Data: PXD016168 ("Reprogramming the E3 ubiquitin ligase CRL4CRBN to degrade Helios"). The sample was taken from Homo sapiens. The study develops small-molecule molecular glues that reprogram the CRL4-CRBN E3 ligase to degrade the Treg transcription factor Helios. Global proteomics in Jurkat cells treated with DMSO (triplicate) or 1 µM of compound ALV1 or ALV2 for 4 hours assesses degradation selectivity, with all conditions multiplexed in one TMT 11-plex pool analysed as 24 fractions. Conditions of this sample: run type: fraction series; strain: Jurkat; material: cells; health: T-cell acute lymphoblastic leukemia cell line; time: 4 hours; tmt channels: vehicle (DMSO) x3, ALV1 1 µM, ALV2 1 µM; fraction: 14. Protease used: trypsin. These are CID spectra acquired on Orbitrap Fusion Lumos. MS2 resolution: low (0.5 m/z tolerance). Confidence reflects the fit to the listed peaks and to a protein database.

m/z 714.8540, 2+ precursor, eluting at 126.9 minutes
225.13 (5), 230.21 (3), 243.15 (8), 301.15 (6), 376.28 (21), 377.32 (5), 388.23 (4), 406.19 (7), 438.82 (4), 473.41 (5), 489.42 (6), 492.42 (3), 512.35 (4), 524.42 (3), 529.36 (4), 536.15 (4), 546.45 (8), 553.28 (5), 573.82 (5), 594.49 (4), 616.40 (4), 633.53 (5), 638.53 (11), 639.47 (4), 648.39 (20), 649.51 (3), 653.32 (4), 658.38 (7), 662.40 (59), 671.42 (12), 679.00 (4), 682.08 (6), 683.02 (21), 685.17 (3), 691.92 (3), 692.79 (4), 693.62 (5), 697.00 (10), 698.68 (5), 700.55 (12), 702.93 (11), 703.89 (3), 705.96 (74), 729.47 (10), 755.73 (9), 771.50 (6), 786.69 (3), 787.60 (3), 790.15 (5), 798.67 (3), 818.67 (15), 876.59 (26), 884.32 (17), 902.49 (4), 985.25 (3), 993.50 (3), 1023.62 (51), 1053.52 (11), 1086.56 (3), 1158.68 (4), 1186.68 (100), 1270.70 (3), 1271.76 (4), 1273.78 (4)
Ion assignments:
243.15	y2 +HS
406.19	y3 +Y
553.28	y4 +F
700.55	y5 +F
771.50	y6 +A
1086.56	y9 +GEE
529.36	b3 +(+229.16)-LGE
658.38	b4 +E
729.47	b5 +A
876.59	b6 +F
1023.62	b7 +F
1186.68	b8 +Y
662.40	b9++ +H
225.13	y2-H2O
388.23	y3-H2O
1158.68	a8
705.96	parent-H2O++
Peptide matches: {"(+229.16)-LGEEAFFYHS": "secure"}
Chemical formula: C65[13C]4H94N13[15N]O19; Calculated monoisotopic mass: 1427.6924 Da; Share of listed intensity explained: 56%; Bond coverage: 8 of 9; Taxon: Homo sapiens; Neutral mass: 1427.693 Da; Termini: one end was not made by the enzyme